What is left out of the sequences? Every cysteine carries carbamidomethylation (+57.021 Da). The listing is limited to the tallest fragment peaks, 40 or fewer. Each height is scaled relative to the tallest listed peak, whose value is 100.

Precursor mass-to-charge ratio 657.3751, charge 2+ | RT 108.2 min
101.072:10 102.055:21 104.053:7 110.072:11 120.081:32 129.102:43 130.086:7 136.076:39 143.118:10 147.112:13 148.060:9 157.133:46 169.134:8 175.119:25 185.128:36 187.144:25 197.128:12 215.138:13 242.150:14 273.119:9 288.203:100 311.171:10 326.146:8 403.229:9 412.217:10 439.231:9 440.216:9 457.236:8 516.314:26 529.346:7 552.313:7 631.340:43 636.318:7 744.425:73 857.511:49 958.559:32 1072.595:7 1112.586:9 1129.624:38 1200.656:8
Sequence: LAGNTLLDLDIR
Match confidence: confident, 99%
PTMs: none
Chemical formula: C57H100N16O19
Calculated monoisotopic mass: 1312.7351 Da
Error: +0.4 ppm
Intensity explained: 71%
Backbone bonds with an ion: 11 of 11
Residues the ladder does not order: none
Assignments:
- 157.133: a2
- 175.119: y1
- 185.128: b2
- 187.144: TL-CO internal
- 197.128: TL-H2O internal
- 215.138: TL internal
- 242.150: b3
- 273.119: GNT internal
- 288.203: y2
- 403.229: y3
- 439.231: b5-H2O
- 440.216: b5-NH3
- 457.236: b5
- 516.314: y4
- 552.313: b6-H2O
- 631.340: y5
- 744.425: y6
- 857.511: y7
- 958.559: y8
- 1072.595: y9
- 1112.586: y10-NH3
- 1129.624: y10
- 1200.656: y11

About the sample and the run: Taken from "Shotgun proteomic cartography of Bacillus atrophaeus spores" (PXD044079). The sample originates from Bacillus atrophaeus ATCC 9372. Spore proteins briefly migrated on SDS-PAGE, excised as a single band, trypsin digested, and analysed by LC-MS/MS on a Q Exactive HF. Conditions of this sample: strain: ATCC 9372; material: spores; extract: SDS-PAGE single band, trypsin digest. Protein cleavage by trypsin. The experiment used Q Exactive HF as its mass spectrometer.